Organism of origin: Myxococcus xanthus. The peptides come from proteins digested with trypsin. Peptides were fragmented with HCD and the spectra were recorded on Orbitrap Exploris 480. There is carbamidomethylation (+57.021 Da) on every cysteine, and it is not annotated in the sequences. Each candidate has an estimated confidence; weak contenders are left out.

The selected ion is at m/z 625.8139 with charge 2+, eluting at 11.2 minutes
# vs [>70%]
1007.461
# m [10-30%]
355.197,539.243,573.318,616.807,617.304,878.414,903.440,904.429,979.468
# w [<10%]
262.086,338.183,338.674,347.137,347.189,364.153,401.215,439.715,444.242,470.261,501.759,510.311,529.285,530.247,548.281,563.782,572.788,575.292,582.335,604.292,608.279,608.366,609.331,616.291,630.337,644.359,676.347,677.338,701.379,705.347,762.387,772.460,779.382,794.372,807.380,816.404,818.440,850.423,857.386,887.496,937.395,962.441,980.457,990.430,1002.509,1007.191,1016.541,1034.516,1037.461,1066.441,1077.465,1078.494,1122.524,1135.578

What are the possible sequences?
1) RVYEQMAEPK | 99%

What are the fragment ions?
ion	m/z
y4	444.242
y5 +M	575.292
b4	548.281
b5 +Q	676.347
b5++	338.674
b6 +M	807.380
b7 +A	878.414
b7++	439.715
b8 +E	1007.461
y3-H2O	355.197
y9-NH3++	539.243
b8-NH3	990.430
a6	779.382
a7	850.423
a8	979.468
p-H2O++	616.807
p-NH3++	617.304

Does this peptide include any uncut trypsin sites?
1, C-terminal to R1.

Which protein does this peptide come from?
NADH-quinone oxidoreductase subunit B (nuoB, Q1D8S3), residues 95 to 104.

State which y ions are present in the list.
y4 and y5.